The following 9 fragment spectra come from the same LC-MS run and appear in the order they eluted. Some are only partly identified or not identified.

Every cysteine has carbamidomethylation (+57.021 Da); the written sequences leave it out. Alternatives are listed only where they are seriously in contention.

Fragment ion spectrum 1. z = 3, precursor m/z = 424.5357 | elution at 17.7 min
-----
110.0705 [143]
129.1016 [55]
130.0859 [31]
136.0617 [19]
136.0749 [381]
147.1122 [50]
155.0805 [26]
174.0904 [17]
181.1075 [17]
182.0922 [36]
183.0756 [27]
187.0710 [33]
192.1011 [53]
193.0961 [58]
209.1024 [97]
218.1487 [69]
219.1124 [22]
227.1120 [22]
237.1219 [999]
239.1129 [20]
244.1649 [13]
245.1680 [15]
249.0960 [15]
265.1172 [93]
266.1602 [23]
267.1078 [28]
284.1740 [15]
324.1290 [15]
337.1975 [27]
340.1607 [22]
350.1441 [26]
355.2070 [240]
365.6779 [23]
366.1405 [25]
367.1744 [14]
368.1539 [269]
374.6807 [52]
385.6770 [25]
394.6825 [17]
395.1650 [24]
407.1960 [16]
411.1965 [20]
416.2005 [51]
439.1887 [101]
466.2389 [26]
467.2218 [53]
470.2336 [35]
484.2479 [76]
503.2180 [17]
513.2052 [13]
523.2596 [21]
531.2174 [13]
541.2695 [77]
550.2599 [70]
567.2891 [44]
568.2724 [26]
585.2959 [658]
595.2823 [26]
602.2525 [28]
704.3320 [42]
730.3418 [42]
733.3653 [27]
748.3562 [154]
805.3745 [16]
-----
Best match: QAGE(-18.01)VTYADAHK, probability 85%; else something unlisted, probability 15%
PTMs: dehydration on E4
Intensity explained: 36%
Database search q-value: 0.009
Neutral mass: 1270.585 Da
Interpreted peaks: 110.07 = imm(H), 129.10 = y1-18, 130.09 = y1-17, 136.07 = imm(Y), 147.11 = y1, 182.09 = b2-18, 183.08 = b2-17, 239.11 = b3-18, 266.16 = y2-18, 324.13 = int. DAH, 337.20 = y3-18, 340.16 = a4, 350.14 = b4-18, 355.21 = y3, 368.15 = b4, 394.68 = y7-17^2, 395.17 = int. ADAH, 467.22 = b5, 470.23 = y4, 523.26 = y5-18, 541.27 = y5, 550.26 = b6-18, 568.27 = b6, 704.33 = y6, 805.37 = y7

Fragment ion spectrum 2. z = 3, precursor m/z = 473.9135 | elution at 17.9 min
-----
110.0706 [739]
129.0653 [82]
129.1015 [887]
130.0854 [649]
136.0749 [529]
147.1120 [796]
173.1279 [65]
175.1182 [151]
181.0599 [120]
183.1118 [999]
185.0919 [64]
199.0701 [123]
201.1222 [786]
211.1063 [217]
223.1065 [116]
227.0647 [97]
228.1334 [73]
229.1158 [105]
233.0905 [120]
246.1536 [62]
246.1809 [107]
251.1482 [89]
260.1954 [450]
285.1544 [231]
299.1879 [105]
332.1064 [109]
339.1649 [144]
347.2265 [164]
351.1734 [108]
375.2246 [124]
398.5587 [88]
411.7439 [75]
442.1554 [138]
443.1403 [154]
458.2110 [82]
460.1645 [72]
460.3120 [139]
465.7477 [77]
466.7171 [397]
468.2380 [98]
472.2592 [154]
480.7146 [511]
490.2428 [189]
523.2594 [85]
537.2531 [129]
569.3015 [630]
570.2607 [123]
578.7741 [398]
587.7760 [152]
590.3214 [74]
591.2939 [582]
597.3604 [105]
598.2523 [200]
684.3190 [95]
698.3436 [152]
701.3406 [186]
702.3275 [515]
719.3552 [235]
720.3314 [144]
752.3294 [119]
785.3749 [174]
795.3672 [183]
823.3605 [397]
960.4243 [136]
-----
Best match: unidentified
Neutral mass: 1418.719 Da

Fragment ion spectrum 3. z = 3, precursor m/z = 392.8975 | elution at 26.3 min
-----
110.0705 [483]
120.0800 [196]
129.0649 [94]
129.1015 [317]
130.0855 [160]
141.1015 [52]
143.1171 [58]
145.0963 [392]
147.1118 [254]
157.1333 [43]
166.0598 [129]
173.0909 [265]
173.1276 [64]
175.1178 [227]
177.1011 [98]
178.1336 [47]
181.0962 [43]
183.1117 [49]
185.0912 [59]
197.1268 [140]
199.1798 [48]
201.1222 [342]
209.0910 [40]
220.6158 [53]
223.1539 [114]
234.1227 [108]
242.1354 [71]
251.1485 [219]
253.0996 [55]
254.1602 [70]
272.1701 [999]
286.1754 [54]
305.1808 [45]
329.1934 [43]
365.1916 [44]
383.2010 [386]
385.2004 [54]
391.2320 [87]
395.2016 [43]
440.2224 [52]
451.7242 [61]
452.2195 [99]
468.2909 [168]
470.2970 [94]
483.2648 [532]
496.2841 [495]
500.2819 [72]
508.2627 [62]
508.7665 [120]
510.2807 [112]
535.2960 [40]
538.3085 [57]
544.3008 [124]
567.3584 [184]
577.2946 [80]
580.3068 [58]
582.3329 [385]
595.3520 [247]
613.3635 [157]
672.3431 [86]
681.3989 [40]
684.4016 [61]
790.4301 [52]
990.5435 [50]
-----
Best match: RPEIVVAT(-18.01)PGR, probability 90%
PTMs: dehydration on T8
Intensity explained: 31%
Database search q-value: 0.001
Protein: ATP-dependent RNA helicase DDX24 (DDX24, Q9GZR7)
Neutral mass: 1175.671 Da
Interpreted peaks: 175.12 = y1, 242.14 = y5^2, 254.16 = b2, 329.19 = y3, 365.19 = b3-18, 383.20 = b3, 395.20 = y4-17, 468.29 = a4, 483.26 = y5, 496.28 = b4, 567.36 = a5, 582.33 = y6, 595.35 = b5, 681.40 = y7

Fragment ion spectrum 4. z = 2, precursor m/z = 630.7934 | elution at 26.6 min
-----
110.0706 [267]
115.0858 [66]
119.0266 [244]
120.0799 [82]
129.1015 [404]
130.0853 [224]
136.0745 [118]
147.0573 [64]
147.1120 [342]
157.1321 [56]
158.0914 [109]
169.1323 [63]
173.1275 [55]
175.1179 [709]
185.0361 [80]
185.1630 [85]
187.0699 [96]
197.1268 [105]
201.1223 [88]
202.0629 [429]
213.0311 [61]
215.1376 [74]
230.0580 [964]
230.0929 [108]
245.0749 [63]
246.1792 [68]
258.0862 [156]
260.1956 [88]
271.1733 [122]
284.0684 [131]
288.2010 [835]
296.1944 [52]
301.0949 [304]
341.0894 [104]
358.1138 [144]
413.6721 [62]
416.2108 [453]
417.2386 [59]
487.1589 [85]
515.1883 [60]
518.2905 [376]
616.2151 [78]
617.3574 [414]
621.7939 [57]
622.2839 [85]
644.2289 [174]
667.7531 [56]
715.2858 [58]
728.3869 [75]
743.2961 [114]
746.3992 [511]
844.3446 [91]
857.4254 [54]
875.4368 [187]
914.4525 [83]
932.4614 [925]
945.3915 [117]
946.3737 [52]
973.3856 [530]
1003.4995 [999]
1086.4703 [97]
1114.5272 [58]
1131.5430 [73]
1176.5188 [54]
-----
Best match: unknown
Neutral mass: 1259.572 Da

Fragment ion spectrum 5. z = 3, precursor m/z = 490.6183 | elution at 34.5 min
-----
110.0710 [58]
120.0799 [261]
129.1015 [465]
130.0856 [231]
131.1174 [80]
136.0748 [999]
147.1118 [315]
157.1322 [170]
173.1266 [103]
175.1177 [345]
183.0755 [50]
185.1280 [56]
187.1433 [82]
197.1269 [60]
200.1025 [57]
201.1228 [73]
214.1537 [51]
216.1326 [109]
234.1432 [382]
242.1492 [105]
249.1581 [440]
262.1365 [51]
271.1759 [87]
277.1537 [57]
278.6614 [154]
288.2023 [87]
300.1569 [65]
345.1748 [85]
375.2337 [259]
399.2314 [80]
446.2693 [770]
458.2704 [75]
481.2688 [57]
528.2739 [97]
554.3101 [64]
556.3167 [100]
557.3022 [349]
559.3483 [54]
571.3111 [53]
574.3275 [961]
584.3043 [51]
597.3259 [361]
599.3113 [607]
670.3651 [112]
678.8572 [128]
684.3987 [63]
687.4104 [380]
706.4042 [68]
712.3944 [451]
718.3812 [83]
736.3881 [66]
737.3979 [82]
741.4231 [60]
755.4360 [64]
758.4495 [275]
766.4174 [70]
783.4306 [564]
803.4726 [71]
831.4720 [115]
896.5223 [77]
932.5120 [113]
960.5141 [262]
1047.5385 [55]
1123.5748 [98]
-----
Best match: KAQAEALALQASLR, probability 99%
PTMs: none
Intensity explained: 53%
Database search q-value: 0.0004
Protein: Transforming acidic coiled-coil-containing protein 3 (TACC3, Q9Y6A5)
Neutral mass: 1468.833 Da
Peptide ends: one end was not made by the enzyme
Interpreted peaks: 157.13 = int. AL-28, 173.13 = int. SL-28, 175.12 = y1, 185.13 = int. AL, 200.10 = int. AQ, 201.12 = int. SL, 214.15 = int. LQ-28, 242.15 = int. LQ, 271.18 = y2-17, 278.66 = y5-18^2, 288.20 = y2, 300.16 = b6^2, 375.23 = y3, 399.23 = b4, 446.27 = y4, 528.27 = b5, 556.32 = y5-18, 557.30 = y5-17, 574.33 = y5, 599.31 = b6, 684.40 = a7, 687.41 = y6, 712.39 = b7, 741.42 = y7-17, 755.44 = a8, 758.45 = y7, 783.43 = b8, 896.52 = b9

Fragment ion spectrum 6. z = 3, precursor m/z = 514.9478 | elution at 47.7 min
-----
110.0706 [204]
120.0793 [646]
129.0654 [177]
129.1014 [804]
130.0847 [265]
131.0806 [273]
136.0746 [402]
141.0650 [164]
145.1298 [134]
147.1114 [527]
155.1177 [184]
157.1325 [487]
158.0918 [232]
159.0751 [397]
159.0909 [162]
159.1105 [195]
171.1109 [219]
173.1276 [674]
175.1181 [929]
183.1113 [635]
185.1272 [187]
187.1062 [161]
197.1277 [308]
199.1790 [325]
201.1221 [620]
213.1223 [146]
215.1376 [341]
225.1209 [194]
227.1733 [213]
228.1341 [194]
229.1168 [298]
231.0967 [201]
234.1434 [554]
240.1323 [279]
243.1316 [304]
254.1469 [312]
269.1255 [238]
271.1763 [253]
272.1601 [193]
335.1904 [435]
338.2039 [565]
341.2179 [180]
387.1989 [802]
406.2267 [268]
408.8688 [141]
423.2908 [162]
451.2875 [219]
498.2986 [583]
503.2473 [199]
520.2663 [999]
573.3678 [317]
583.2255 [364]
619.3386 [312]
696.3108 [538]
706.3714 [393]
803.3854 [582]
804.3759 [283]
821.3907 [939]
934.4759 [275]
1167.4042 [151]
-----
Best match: (-18.01)-ELLLSAIDSVNATSK, probability 55%; else something unlisted, probability 45%
Neutral mass: 1541.822 Da
Interpreted peaks: 129.10 = y1-18, 130.08 = y1-17, 147.11 = y1, 159.09 = y3-18^2, 197.13 = a2, 225.12 = b2, 234.14 = y2, 254.15 = int. LSA-18, 272.16 = int. LSA, 335.19 = y3, 338.20 = b3, 406.23 = y4, 423.29 = a4, 451.29 = b4, 503.25 = y5-17, 520.27 = y5, 619.34 = y6, 706.37 = y7, 803.39 = y8-18, 804.38 = y8-17, 821.39 = y8, 934.48 = y9

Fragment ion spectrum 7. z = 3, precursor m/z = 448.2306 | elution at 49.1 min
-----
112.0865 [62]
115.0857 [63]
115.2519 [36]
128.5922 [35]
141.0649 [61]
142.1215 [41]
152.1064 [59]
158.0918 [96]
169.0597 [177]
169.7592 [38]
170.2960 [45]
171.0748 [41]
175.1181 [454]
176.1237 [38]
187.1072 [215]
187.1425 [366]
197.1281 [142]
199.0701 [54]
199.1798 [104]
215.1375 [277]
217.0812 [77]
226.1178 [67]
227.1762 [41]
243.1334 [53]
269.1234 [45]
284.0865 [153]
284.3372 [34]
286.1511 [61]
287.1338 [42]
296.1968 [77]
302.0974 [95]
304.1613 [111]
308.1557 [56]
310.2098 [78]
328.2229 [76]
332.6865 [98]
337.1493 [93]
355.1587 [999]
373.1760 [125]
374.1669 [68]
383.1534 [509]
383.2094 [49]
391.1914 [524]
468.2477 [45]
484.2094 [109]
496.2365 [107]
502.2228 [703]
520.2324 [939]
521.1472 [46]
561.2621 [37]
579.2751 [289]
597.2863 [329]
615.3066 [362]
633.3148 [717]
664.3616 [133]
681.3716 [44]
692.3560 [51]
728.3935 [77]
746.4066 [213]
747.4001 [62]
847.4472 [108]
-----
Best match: (-18.01)-EGDVLTLLESER, probability 75%; else something unlisted, probability 25%
Neutral mass: 1341.670 Da
Interpreted peaks: 112.09 = imm(R-17), 141.06 = a2, 158.09 = y1-17, 169.06 = b2, 175.12 = y1, 176.12 = y1+i, 187.14 = int. LT-28, 197.13 = int. LT-18, 199.07 = int. ES-18, 199.18 = int. LL-28, 215.14 = int. LT, 217.08 = int. ES, 227.18 = int. LL, 243.13 = int. LE, 284.09 = b3, 286.15 = y2-18, 287.13 = y2-17, 304.16 = y2, 308.16 = y5-18^2, 310.21 = int. LTL-18, 328.22 = int. LTL, 355.16 = a4, 373.18 = y3-18, 374.17 = y3-17, 383.15 = b4, 391.19 = y3, 496.24 = b5, 502.22 = y4-18, 520.23 = y4, 579.28 = b6-18, 597.29 = b6, 615.31 = y5-18, 633.31 = y5, 692.36 = b7-18, 728.39 = y6-18, 746.41 = y6, 847.45 = y7

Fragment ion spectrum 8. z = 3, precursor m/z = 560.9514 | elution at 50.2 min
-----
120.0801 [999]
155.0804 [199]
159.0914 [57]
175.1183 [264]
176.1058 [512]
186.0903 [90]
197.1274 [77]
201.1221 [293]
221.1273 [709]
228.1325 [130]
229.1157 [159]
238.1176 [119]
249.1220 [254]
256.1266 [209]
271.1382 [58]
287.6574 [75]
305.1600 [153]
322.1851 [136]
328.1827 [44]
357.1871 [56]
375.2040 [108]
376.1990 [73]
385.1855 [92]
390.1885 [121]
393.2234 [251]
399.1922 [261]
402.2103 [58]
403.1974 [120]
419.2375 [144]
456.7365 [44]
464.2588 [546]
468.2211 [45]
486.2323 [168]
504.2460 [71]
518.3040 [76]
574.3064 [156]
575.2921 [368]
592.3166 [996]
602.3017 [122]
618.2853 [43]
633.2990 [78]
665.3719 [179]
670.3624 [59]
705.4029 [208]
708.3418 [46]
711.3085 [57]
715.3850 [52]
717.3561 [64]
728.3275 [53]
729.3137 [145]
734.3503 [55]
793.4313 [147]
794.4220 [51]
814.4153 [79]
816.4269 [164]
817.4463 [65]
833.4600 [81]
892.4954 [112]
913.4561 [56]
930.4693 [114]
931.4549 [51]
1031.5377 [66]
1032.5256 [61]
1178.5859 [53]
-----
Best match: FTPGT(-18.01)FTNQIQAAFR, probability 60%; else FTPGTFT(-18.01)NQIQAAFR, probability 25%; else something unlisted, probability 15%
The fragments leave the site open.
Protein: Small ribosomal subunit protein uS2 (RPSA, P08865)
Neutral mass: 1679.832 Da
Interpreted peaks for the leading candidate: 120.08 = imm(F), 155.08 = int. PG, 175.12 = y1, 221.13 = a2, 238.12 = int. PGT(-18.01), 249.12 = b2, 256.13 = int. TPG, 271.14 = int. QAA, 305.16 = y2-17, 322.19 = y2, 375.20 = a4, 376.20 = y3-17, 385.19 = b4-18, 393.22 = y3, 403.20 = b4, 464.26 = y4, 468.22 = b5-18, 486.23 = b5, 575.29 = y5-17, 592.32 = y5, 633.30 = b6, 705.40 = y6, 734.35 = b7, 816.43 = y7-17, 833.46 = y7, 930.47 = y8-17, 1178.59 = y10-17

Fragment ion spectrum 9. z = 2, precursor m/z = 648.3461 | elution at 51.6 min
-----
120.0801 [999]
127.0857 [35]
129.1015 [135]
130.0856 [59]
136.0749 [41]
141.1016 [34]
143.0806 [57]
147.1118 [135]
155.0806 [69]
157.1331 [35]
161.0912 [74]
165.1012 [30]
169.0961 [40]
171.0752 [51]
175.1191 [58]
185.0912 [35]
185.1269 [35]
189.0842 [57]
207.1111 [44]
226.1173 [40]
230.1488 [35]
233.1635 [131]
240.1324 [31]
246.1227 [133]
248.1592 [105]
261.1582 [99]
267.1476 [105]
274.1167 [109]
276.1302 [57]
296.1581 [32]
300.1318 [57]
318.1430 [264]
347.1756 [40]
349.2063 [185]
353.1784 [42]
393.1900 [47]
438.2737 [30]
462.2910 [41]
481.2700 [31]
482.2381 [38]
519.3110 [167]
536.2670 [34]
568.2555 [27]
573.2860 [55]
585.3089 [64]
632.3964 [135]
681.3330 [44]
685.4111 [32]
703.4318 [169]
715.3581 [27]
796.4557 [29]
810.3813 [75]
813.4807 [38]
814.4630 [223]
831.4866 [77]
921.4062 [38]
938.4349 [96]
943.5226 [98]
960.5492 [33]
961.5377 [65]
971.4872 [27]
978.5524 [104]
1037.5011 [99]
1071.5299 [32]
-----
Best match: T(-18.01)SFFQALGITTK, probability 45%; else TS(-18.01)FFQALGITTK, probability 35%; else something unlisted, probability 20%
The fragments leave the site open.
Neutral mass: 1294.678 Da
Interpreted peaks for the leading candidate: 120.08 = imm(F), 129.10 = y1-18, 130.09 = y1-17, 143.08 = a2, 147.11 = y1, 157.13 = int. AL-28, 171.08 = b2, 185.13 = int. AL, 230.15 = y2-18, 248.16 = y2, 276.13 = int. FQ, 300.13 = b3-18, 318.14 = b3, 349.21 = y3, 462.29 = y4, 481.27 = y9-17^2, 519.31 = y5, 632.40 = y6, 703.43 = y7, 813.48 = y8-18, 814.46 = y8-17, 831.49 = y8, 960.55 = y9-18, 961.54 = y9-17, 978.55 = y9

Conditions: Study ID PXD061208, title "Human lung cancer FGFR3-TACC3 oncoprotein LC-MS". The sample material stems from Homo sapiens. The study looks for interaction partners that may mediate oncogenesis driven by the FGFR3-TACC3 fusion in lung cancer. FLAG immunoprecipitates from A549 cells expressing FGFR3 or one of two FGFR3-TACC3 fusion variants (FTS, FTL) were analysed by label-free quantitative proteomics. Conditions of this sample: strain: A549; material: cell lysate immunoprecipitate; extract: anti-FLAG immunoprecipitation. Proteins were digested with trypsin. Fragment spectra were generated by HCD and measured on Orbitrap Exploris 480.